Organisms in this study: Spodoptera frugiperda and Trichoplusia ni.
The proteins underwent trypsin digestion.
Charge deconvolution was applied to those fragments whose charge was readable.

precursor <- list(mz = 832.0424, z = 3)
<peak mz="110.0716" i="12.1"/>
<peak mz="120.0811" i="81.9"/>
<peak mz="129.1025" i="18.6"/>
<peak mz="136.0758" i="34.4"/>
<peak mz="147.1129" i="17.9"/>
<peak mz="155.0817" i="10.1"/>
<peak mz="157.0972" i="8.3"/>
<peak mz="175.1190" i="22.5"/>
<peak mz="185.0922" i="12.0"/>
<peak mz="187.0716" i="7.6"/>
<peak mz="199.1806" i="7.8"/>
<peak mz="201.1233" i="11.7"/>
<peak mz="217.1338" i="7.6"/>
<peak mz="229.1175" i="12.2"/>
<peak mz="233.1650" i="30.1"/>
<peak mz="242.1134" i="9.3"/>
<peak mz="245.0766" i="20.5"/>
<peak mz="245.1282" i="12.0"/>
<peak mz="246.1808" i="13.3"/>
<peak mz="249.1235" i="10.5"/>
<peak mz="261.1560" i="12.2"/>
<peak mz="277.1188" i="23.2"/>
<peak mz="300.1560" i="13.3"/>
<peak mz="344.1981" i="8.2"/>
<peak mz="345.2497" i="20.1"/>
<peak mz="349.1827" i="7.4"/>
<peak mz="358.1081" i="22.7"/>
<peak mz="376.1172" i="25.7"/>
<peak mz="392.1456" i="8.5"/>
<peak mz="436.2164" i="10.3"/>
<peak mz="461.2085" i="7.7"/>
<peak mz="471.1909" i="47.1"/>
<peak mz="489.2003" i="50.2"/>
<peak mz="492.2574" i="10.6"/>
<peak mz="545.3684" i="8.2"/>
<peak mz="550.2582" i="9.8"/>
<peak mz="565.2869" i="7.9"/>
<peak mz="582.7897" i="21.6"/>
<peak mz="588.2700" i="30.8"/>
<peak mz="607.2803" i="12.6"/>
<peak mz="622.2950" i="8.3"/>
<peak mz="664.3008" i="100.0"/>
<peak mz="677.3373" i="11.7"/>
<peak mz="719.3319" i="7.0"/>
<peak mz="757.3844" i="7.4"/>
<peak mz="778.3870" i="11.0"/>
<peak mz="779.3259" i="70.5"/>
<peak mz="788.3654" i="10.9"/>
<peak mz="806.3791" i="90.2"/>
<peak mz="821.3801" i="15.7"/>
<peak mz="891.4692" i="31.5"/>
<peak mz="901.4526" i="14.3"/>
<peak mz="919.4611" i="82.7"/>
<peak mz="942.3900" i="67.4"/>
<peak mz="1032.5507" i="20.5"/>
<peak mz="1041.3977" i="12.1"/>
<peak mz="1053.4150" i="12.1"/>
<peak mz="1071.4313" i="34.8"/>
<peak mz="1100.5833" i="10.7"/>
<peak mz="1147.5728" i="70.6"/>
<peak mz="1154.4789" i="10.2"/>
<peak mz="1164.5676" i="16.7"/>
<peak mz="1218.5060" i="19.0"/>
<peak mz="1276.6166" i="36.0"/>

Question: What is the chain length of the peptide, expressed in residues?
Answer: Length: 23 residues.

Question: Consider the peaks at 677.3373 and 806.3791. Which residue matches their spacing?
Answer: Difference 129.0418, in line with glutamate (E) (residue mass 129.0426).

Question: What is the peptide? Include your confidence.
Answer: PSIGHGQEIIDEFEYDGGNSSSR [0.98]

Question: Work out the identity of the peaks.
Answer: immonium H (110.0716) | immonium F (120.0811) | immonium Y (136.0758) | a(2)+ (157.0972) | y(1)+ (175.1190) | b(2)+ (185.0922) | internal-SI (201.1233) | internal-ID (229.1175) | internal-DE (245.0766) | internal-EF-CO (249.1235) | internal-EF (277.1188) | y(3)+ (349.1827) | internal-DEF (392.1456) | y(4)+ (436.2164) | b(5)+ (492.2574) | y(5)+ (550.2582) | b(11)-H2O++ (565.2869) | y(6)+ (607.2803) | y(7)+ (664.3008) | b(7)+ (677.3373) | a(8)+ (778.3870) | y(8)+ (779.3259) | b(8)-H2O+ (788.3654) | b(8)+ (806.3791) | a(9)+ (891.4692) | b(9)-H2O+ (901.4526) | b(9)+ (919.4611) | y(9)+ (942.3900) | b(10)+ (1032.5507) | y(10)-H2O+ (1053.4150) | y(10)+ (1071.4313) | b(11)+ (1147.5728) | y(11)+ (1218.5060) | b(12)+ (1276.6166)

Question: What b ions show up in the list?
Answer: b2, b5, b7, b8, b9, b10, b11 and b12.

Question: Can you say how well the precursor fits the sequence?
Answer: From the calculated m/z, 832.0421, an error of +0.4 ppm follows.

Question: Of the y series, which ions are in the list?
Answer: y1, y3, y4, y5, y6, y7, y8, y9, y10 and y11.

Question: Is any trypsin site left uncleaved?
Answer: Missed sites: 0.